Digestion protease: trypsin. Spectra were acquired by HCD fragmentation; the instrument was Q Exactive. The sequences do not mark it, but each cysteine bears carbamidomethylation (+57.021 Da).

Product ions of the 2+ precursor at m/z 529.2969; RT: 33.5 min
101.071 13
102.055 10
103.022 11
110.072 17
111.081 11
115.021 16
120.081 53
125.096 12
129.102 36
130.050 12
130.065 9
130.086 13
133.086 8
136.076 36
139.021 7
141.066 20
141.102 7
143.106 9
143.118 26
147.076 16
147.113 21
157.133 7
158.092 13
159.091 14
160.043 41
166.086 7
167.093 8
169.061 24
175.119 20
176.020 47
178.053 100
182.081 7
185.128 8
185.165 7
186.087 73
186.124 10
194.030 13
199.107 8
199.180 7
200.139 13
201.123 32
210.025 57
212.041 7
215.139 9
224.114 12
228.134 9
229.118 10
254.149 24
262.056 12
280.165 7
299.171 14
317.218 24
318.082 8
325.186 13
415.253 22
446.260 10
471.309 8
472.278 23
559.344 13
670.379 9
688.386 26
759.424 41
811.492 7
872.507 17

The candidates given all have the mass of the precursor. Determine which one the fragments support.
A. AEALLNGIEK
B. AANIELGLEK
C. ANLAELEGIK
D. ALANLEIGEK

Answer: C (ANLAELEGIK). Series b and y, matched ions: 2 for A, 4 for B, 9 for C and 4 for D.

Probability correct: 0.99
Peaks accounted for: 102.06 -> imm E, 129.10 -> y(1)-H2O, 130.09 -> y(1)-NH3, 147.11 -> y(1), 158.09 -> a(2), 169.06 -> b(2)-NH3, 186.09 -> b(2), 299.17 -> b(3), 317.22 -> y(3), 446.26 -> y(4), 559.34 -> y(5), 670.38 -> y(6)-H2O, 688.39 -> y(6), 759.42 -> y(7), 872.51 -> y(8)